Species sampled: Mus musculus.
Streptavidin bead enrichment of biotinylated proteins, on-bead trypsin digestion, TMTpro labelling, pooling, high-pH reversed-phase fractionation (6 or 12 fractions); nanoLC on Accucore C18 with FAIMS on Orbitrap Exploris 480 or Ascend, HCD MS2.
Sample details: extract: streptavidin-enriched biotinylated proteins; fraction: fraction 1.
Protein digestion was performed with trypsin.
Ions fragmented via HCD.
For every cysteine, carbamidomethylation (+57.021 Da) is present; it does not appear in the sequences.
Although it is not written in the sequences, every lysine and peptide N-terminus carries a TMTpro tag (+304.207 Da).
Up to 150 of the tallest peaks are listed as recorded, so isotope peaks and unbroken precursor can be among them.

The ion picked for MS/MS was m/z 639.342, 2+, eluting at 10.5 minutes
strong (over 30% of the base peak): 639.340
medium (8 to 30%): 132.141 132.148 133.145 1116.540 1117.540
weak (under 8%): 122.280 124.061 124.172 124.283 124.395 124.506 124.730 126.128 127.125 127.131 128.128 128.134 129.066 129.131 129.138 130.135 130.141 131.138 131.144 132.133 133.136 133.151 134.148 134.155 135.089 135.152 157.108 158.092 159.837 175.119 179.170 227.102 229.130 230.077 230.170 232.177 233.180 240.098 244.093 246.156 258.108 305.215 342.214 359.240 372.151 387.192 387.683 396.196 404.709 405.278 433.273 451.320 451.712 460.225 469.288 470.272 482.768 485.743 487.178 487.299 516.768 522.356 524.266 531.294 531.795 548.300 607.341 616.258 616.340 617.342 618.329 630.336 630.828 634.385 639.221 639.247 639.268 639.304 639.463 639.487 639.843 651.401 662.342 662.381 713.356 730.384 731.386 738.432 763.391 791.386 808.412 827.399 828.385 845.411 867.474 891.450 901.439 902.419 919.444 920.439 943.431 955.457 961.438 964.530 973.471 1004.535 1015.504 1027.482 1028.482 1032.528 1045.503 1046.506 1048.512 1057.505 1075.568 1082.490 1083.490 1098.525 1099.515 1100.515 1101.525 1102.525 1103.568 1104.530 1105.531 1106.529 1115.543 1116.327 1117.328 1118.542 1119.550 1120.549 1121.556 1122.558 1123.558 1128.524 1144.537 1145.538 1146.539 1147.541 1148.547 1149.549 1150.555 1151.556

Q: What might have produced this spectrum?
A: QDNEQLAR [0.99]

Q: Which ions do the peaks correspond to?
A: 126.128 reporter ion; 127.125 reporter ion; 127.131 reporter ion; 128.128 reporter ion; 128.134 reporter ion; 129.131 reporter ion; 129.138 reporter ion; 130.135 reporter ion; 130.141 reporter ion; 131.138 reporter ion; 131.144 reporter ion; 132.141 reporter ion; 132.148 reporter ion; 133.136 reporter ion; 133.145 reporter ion; 133.151 reporter ion; 134.148 reporter ion; 134.155 reporter ion; 135.152 reporter ion; 157.108 y1-18; 158.092 y1-17; 175.119 y1; 229.130 y2-17; 246.156 y2; 305.215 tag ion; 342.214 y3-17; 359.240 y3; 372.151 internal NEQ; 405.278 a1; 433.273 b1; 469.288 y4-18; 470.272 y4-17; 487.178 internal DNEQ; 487.299 y4; 548.300 b2; 616.340 y5; 617.342 y5+i; 630.336 parent-18^2; 630.828 parent-17^2; 639.340 parent^2; 639.843 parent^2+i; 662.342 b3; 713.356 y6-17; 730.384 y6; 731.386 y6+i; 763.391 a4; 791.386 b4; 827.399 y7-18; 828.385 y7-17; 845.411 y7; 891.450 a5; 901.439 b5-18; 902.419 b5-17; 919.444 b5; 920.439 b5+i; 1004.535 a6; 1015.504 b6-17; 1032.528 b6; 1075.568 a7; 1103.568 b7